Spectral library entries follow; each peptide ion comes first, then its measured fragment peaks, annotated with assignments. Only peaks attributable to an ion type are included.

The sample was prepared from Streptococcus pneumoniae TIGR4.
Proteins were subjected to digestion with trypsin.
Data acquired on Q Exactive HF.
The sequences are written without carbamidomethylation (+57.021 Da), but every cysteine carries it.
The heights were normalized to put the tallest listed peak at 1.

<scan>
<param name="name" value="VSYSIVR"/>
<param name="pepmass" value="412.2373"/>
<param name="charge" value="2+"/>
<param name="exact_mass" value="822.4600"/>
<msms>
  <pt mz="72.081" abundance="1.00" assignment="Imm-V"/>
  <pt mz="86.097" abundance="0.17" assignment="Imm-L/I"/>
  <pt mz="136.076" abundance="0.53" assignment="Imm-Y"/>
  <pt mz="159.115" abundance="0.19" assignment="a2"/>
  <pt mz="175.120" abundance="0.22" assignment="y1"/>
  <pt mz="187.108" abundance="0.15" assignment="b2"/>
  <pt mz="257.162" abundance="0.09" assignment="y2-NH3"/>
  <pt mz="474.301" abundance="0.14" assignment="y4"/>
  <pt mz="637.356" abundance="0.13" assignment="y5"/>
</msms>
</scan>
P(correct): 0.95